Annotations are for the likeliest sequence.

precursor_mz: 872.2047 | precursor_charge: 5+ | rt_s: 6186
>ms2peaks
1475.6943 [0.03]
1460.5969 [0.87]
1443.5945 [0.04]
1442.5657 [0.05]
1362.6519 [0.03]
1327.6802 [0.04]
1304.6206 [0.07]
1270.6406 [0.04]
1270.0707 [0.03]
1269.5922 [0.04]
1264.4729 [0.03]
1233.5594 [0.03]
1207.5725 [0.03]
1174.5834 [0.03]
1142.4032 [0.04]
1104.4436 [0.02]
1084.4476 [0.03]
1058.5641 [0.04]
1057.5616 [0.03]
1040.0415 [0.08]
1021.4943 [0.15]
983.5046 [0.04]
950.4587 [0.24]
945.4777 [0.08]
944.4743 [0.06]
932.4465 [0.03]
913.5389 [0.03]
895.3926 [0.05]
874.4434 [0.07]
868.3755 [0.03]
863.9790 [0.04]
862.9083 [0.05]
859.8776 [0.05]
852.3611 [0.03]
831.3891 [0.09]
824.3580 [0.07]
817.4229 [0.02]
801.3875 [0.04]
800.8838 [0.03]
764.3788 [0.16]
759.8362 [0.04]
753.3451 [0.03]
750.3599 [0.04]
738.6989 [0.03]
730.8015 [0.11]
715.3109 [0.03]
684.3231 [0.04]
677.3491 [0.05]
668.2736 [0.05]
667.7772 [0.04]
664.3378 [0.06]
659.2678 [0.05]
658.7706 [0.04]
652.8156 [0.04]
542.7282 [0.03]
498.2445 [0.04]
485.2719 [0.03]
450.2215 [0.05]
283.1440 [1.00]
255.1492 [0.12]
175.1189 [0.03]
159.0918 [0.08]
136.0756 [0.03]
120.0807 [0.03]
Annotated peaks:
y4	450.2215
y6	677.3491
y7	764.3788
y8	950.4587
y9	1021.4943
y10	1207.5725
y11	1304.6206
y11++	652.8156
y13	1475.6943
b6	753.3451
b7	868.3755
b9	1084.4476
b9++	542.7282
b11++	667.7772
b13++	759.8362
b14++	824.3580
b15++	859.8776
b16++	895.3926
b22++	1233.5594
y3-H2O++	159.0918
y8-H2O	932.4465
b2-NH3	283.1440
b11-H2O++	658.7706
b11-NH3++	659.2678
b12-H2O++	715.3109
imm F	120.0807
imm Y	136.0756
b11++ isotope	668.2736
Possible identities:
* NK(+57.02)HMNADTDYSIAEAAFNKGETAMTINGPWAWSNIDTSK: 0.20
* NKH(+57.02)MNADTDYSIAEAAFNKGETAMTINGPWAWSNIDTSK: 0.05
* (+57.02)-NKHMNADTDYSIAEAAFNKGETAMTINGPWAWSNIDTSK: 0.05
Neutral mass: 4355.987 Da

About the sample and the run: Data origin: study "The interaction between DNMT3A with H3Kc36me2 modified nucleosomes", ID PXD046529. The sample derives from Homo sapiens. Sample details: material: recombinant DNMT3A1 (1-427) in complex with H3Kc36me2 nucleosomes; treatment: EDC/sulfo-NHS cross-linking; extract: gel bands above DNMT3A1 1-427, tryptic digest. Proteolysis was carried out with trypsin. The instrument was Orbitrap Fusion Lumos.